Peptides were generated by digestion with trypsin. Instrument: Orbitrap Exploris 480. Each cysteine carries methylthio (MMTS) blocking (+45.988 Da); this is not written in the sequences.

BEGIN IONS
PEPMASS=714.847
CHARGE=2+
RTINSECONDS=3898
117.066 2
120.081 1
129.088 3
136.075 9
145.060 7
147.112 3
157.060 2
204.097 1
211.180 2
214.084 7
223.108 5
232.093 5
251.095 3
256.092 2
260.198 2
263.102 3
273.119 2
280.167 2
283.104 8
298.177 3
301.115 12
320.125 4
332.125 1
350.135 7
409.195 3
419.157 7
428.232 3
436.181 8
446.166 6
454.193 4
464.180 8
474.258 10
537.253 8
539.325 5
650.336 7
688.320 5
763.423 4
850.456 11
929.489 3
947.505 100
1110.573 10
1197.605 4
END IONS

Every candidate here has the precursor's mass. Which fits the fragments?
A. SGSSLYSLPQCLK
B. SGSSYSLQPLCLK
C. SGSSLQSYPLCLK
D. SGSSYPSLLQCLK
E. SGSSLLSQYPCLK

Choice D (SGSSYPSLLQCLK). Series b and y, matched ions: 8 for A, 9 for B, 7 for C, 13 for D and 7 for E.

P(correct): 99%
Ions assigned:
y1 147.112
y2 260.198
y3 409.195
y4 537.253
y5 650.336
y6 763.423
y7 850.456
y8 947.505
y8(2+) 474.258
y9 1110.573
y10 1197.605
b2 145.060
b3 232.093
y8-H2O 929.489
b3-H2O 214.084
b4-H2O 301.115
b5-H2O 464.180
a2 117.066
a3 204.097
internal PSL-H2O 280.167
internal PSL 298.177
internal PSLLQC 688.320
Imm-Y 136.075